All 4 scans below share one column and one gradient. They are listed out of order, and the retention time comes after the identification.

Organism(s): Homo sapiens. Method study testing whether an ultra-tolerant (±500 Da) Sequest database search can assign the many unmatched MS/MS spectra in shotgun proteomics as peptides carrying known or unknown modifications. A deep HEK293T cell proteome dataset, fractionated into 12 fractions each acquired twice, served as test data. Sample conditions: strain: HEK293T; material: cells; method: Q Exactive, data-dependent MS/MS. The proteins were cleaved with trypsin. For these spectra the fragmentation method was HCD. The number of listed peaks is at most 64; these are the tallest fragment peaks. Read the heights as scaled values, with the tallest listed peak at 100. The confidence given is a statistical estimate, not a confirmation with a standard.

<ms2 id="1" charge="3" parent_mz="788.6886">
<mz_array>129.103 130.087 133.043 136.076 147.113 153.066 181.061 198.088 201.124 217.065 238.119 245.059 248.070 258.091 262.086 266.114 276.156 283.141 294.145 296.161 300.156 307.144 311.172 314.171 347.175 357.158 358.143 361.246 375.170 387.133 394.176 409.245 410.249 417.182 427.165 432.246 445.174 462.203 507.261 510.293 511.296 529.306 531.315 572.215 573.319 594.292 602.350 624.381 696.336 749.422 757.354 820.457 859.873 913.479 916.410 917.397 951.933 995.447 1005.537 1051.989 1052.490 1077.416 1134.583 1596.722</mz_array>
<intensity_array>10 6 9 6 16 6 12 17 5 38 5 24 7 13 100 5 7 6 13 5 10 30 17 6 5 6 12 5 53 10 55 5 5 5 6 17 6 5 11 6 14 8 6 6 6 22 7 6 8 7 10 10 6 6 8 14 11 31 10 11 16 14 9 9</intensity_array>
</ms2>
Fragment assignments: 147.113 y1; 307.144 y2; 394.176 y3; 507.261 y4; 594.292 y5; 757.354 y6; 1077.416 y8; 859.873 y13++; 916.410 y14++; 951.933 y15++; 995.447 y16++; 1051.989 y17++; 262.086 b2; 375.170 b3; 462.203 b4; 129.103 y1-H2O; 130.087 y1-NH3; 198.088 b2-CH4SO; 245.059 b2-NH3; 311.172 b3-CH4SO; 357.158 b3-H2O; 358.143 b3-NH3; 445.174 b4-NH3; 347.175 a3; 201.124 internal LS; 248.070 internal SC[Carbamidomethyl]; 133.043 imm C(cam); 136.076 imm Y; 1052.490 y17++ isotope
Proposed peptide: M[Oxidation]NLSAIQDREIC[Carbamidomethyl]C[Carbamidomethyl]YSISC[Carbamidomethyl]K [confident, 99%]
Recorded at 133.0 min

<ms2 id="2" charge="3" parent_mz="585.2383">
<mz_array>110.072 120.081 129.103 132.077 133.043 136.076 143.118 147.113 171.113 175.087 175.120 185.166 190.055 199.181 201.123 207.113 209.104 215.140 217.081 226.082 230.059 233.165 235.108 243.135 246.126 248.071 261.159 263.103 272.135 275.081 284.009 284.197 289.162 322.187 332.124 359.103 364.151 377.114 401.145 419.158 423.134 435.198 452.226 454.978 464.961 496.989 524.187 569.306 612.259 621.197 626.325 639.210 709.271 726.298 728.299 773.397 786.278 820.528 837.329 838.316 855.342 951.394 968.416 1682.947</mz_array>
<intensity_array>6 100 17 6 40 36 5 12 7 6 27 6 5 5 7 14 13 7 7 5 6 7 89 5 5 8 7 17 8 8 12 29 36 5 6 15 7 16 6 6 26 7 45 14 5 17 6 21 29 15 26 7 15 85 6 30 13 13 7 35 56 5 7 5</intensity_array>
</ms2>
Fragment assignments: 175.120 y1; 289.162 y2; 452.226 y3; 612.259 y4; 726.298 y5; 855.342 y6; 263.103 b2; 423.134 b3; 639.210 b5; 786.278 b6; 272.135 y2-NH3; 435.198 y3-NH3; 709.271 y5-NH3; 837.329 y6-H2O; 838.316 y6-NH3; 951.394 y7-NH3; 621.197 b5-H2O; 235.108 a2; 215.140 internal LE-CO; 217.081 internal SE; 230.059 internal C[Carbamidomethyl]S-H2O; 233.165 internal FL-CO; 243.135 internal LE; 248.071 internal C[Carbamidomethyl]S; 261.159 internal FL; 275.081 internal NC[Carbamidomethyl]; 359.103 internal C[Carbamidomethyl]SE-H2O; 364.151 internal SEF; 377.114 internal C[Carbamidomethyl]SE; 120.081 imm F; 133.043 imm C(cam); 136.076 imm Y
Proposed peptide: DFC[Carbamidomethyl]SEFLENC[Carbamidomethyl]YNR [confident, 99%]
Recorded at 185.3 min

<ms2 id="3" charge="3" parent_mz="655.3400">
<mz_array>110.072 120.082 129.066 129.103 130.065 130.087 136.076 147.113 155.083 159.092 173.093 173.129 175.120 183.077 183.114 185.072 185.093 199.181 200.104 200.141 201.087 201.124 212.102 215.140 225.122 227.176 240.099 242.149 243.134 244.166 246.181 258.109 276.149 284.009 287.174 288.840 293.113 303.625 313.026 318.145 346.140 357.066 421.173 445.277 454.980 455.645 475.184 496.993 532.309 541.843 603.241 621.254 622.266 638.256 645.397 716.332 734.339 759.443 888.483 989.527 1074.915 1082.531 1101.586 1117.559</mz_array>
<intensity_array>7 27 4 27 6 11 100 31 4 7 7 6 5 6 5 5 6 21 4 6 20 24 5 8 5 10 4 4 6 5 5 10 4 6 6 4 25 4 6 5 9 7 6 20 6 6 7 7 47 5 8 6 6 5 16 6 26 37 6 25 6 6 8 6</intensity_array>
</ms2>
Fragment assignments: 147.113 y1; 246.181 y2; 445.277 y4; 532.309 y5; 645.397 y6; 759.443 y7; 888.483 y8; 989.527 y9; 201.087 b2; 621.254 b5; 734.339 b6; 129.103 y1-H2O; 130.087 y1-NH3; 183.077 b2-H2O; 346.140 b3-H2O; 475.184 b4-H2O; 603.241 b5-H2O; 716.332 b6-H2O; 173.093 a2; 173.129 internal LS-CO; 183.114 internal LS-H2O; 199.181 internal LL-CO; 200.104 internal AQ; 201.124 internal LS; 227.176 internal LL; 240.099 internal EQ-H2O; 242.149 internal QL; 258.109 internal EQ; 293.113 internal YE; 421.173 internal YEQ; 136.076 imm Y
Proposed peptide: EAYEQLLQTENLSAQVK [confident, 99%]
Recorded at 167.4 min

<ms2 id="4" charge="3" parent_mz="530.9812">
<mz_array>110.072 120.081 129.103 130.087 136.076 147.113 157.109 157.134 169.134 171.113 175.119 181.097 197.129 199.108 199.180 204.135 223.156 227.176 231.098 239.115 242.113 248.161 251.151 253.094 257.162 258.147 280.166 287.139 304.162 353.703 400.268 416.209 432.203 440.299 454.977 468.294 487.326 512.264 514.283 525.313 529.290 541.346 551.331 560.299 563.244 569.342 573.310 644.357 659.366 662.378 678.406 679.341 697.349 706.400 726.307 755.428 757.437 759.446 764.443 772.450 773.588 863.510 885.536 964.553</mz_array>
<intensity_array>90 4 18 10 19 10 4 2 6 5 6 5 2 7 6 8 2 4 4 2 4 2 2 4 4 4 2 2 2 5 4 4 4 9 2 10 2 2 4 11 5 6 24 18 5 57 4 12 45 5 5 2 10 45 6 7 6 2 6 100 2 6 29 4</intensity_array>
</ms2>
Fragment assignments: 147.113 y1; 400.268 y3; 560.299 y4; 659.366 y5; 772.450 y6; 885.536 y7; 468.294 b4; 569.342 b5; 706.400 b6; 353.703 b6++; 129.103 y1-H2O; 130.087 y1-NH3; 755.428 y6-NH3; 551.331 b5-H2O; 440.299 a4; 541.346 a5; 678.406 a6; 171.113 internal TP-CO; 181.097 internal TP-H2O; 199.108 internal TP; 199.180 internal IL-CO; 223.156 internal HI-CO; 227.176 internal IL; 239.115 internal TH; 251.151 internal HI; 416.209 internal VC[Carbamidomethyl]R; 529.290 internal LVC[Carbamidomethyl]R; 110.072 imm H
Proposed peptide: RTPITHILVC[Carbamidomethyl]RPK [confident, 99%]
Recorded at 71.1 min